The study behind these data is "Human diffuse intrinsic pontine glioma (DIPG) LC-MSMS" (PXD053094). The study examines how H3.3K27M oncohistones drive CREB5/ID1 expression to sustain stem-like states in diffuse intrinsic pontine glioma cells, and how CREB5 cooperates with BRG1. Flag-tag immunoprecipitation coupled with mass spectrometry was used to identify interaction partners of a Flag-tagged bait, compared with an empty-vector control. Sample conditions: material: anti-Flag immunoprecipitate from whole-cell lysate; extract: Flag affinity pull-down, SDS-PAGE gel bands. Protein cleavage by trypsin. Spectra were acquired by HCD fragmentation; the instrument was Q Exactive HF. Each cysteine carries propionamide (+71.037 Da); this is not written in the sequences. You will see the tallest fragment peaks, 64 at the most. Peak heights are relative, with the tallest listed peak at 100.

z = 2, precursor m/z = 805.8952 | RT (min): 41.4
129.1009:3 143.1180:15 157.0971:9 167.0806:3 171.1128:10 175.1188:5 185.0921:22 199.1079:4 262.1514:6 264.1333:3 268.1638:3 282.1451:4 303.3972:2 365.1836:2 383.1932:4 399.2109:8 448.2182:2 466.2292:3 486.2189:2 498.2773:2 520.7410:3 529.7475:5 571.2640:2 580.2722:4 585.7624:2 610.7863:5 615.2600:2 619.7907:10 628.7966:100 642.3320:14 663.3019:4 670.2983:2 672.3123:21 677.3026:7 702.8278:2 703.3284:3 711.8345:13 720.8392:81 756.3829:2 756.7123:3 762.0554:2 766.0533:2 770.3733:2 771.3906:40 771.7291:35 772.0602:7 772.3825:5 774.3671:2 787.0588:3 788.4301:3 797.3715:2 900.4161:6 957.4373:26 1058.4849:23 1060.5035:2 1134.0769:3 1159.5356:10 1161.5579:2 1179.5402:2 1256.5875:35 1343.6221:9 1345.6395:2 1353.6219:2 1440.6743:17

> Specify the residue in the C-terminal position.
Arginine (R).

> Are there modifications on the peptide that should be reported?
No, none.

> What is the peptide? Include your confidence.
AVPSPTTGEEGSVHSR [99%]

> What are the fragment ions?
175.12 = y1, 262.15 = y2, 399.21 = y3, 498.28 = y4, 642.33 = y6, 900.42 = y8, 957.44 = y9, 1058.48 = y10, 529.75 = y10(2+), 1159.54 = y11, 580.27 = y11(2+), 1256.59 = y12, 628.80 = y12(2+), 1343.62 = y13, 672.31 = y13(2+), 1440.67 = y14, 720.84 = y14(2+), 770.37 = y15(2+), 171.11 = b2, 268.16 = b3, 520.74 = y10-H2O(2+), 571.26 = y11-H2O(2+), 619.79 = y12-H2O(2+), 663.30 = y13-H2O(2+), 711.83 = y14-H2O(2+), 143.12 = a2, 797.37 = precursor-NH3(2+), 157.10 = internal PS-CO, 167.08 = internal PS-H2O, 185.09 = internal PS, 199.11 = internal PT, 264.13 = internal PSP-H2O, 282.15 = internal PSP, 383.19 = internal PSPT, 486.22 = internal PTTGE, 615.26 = internal PTTGEE

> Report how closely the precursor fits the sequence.
Calculation gives m/z 805.8921, hence an error of +3.9 ppm.

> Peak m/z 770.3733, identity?
The peak at m/z 770.3733 comes from y15(2+), that is, the last 15 residues (VPSPTTGEEGSVHSR), charge 2+.

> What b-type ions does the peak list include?
b2 and b3.